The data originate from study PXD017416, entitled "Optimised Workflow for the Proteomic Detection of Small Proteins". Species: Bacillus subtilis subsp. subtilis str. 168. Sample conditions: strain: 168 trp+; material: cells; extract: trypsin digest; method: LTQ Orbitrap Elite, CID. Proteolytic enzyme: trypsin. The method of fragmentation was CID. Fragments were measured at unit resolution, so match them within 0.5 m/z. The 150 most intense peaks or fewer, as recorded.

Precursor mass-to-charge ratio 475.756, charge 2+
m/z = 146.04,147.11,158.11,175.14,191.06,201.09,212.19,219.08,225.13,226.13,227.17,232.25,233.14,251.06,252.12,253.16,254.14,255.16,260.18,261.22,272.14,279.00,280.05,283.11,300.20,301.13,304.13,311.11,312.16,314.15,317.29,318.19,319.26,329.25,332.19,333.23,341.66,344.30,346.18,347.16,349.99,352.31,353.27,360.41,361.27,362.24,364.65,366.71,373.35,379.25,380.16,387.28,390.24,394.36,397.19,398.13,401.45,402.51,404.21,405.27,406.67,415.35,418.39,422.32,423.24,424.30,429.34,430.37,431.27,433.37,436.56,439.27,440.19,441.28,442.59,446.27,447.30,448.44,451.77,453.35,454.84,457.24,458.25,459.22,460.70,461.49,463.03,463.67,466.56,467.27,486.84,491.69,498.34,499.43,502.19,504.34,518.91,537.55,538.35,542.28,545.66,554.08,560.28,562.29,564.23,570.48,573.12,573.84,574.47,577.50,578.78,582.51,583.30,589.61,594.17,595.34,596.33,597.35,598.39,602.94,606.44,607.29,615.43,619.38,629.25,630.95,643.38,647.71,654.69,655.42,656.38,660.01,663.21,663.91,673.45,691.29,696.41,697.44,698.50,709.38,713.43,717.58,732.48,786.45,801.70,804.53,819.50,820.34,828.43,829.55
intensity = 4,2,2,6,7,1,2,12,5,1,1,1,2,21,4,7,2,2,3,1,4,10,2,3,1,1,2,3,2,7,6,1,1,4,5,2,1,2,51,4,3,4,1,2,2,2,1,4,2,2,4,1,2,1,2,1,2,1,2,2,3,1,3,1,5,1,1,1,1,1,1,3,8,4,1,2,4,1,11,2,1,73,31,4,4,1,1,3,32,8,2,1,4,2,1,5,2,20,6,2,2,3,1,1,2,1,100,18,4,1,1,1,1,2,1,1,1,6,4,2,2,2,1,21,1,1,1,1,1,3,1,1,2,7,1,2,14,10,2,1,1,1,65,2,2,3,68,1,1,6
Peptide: MSIDMLIK
Probability: 0.99
Cleavages seen: 6 of 7
Species: Bacillus subtilis
Annotated peaks:
y2	260.18
y4	504.34
y5	619.38
y6	732.48
y7	819.50
b2	219.08
b3	332.19
b4	447.30
b6	691.29
b7	804.53
b3-H2O	314.15
b7-H2O	786.45
a2	191.06
precursor-H2O^2	466.56
b4 isotope	448.44
y7 isotope	820.34